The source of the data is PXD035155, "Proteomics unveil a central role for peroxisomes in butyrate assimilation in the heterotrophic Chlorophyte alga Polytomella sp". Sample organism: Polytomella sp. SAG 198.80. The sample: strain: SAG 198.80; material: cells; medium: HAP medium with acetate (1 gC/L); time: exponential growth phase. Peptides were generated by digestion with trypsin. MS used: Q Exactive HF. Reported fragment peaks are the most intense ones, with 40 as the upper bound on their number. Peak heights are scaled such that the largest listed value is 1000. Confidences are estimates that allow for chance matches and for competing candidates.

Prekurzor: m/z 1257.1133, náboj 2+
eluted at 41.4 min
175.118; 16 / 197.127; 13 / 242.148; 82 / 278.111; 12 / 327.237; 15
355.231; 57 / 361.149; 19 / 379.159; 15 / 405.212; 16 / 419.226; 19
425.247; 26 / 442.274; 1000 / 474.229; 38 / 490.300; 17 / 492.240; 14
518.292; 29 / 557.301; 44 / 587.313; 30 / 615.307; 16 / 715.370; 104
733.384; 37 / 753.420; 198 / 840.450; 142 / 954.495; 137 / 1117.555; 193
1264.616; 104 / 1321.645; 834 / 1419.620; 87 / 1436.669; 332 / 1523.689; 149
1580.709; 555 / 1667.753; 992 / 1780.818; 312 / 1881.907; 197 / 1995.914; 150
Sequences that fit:
#1 AAVLYNTISGSN[Deamidated]GFYNSPVDPAVR	confident
PTMs: deamidation on N12
Monoisotopic mass: 2512.2234 Da
Precursor mass error: -4.5 ppm
Matched intensity: 88%
Bonds covered: 17 of 23
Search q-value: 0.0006
Neutral mass: 2512.212 Da
Order not fixed by the main ion series: A1-V3, N6-T7, P18-V19, P21-V23
Labelled peaks: 175.12 y1 | 442.27 y4 | 557.30 y5 | 753.42 y7 | 840.45 y8 | 954.50 y9 | 1117.56 y10 | 1264.62 y11 | 1321.65 y12 | 1436.67 y13 | 1523.69 y14 | 1580.71 y15 | 1667.75 y16 | 1995.91 y19 | 242.15 b3 | 355.23 b4 | 518.29 b5 | 733.38 b7 | 425.25 y4-NH3 | 615.31 b6-NH3 | 715.37 b7-H2O | 327.24 a4 | 490.30 a5 | 197.13 int. PV | 278.11 int. YN | 361.15 int. YNT-H2O | 379.16 int. YNT | 492.24 int. LYNT